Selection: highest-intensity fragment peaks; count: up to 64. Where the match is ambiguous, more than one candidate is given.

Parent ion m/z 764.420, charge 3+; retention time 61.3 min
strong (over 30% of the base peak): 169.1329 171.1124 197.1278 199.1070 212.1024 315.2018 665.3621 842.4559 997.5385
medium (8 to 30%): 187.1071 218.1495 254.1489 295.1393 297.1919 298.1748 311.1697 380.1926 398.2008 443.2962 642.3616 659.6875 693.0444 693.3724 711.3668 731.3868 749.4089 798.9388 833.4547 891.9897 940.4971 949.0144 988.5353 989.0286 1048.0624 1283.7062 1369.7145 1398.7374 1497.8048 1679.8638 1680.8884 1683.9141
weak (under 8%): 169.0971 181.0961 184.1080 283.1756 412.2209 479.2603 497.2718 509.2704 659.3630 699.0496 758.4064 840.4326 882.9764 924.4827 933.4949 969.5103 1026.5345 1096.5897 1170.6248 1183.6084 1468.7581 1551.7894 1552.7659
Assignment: VPTPNVSVVDLTC[Nethylmaleimide]RLEKPAK
Estimated confidence: 0.99
Mods: N-ethylmaleimide on C13; Matched intensity: 80%; Order not shown by the fragments: T12-E16, A19-K20
Peak identities: 169.0971 (int. PA); 169.1329 (a2); 171.1124 (int. PT-CO); 181.0961 (int. PT-H2O); 184.1080 (int. PN-CO); 187.1071 (int. VS); 197.1278 (b2); 199.1070 (int. PT); 212.1024 (int. PN); 218.1495 (y2); 297.1919 (y3-H2O); 298.1748 (b3); 311.1697 (int. PNV); 315.2018 (y3); 398.2008 (int. PNVS); 412.2209 (int. TPNV); 443.2962 (y4); 497.2718 (int. PNVSV); 509.2704 (b5); 642.3616 (y10 2+); 665.3621 (y17 3+); 749.4089 (y12 2+); 758.4064 (prec-H2O 3+); 798.9388 (y13 2+); 833.4547 (y14-H2O 2+); 842.4559 (y14 2+); 891.9897 (y15 2+); 940.4971 (y16-NH3 2+); 949.0144 (y16 2+); 988.5353 (y17-H2O 2+); 989.0286 (b17 2+); 997.5385 (y17 2+); 1048.0624 (y18 2+); 1096.5897 (y19 2+); 1170.6248 (y9); 1283.7062 (y10); 1398.7374 (y11); 1497.8048 (y12); 1683.9141 (y14)

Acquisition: Sampled organism(s): Rattus norvegicus. Recorded for this sample: material: cardiac mitochondria; treatment: ex vivo ischemia-reperfusion; medium: hyperglycemic Krebs-Henseleit buffer. The enzyme used for digestion was trypsin. For these measurements the instrument was Q Exactive HF.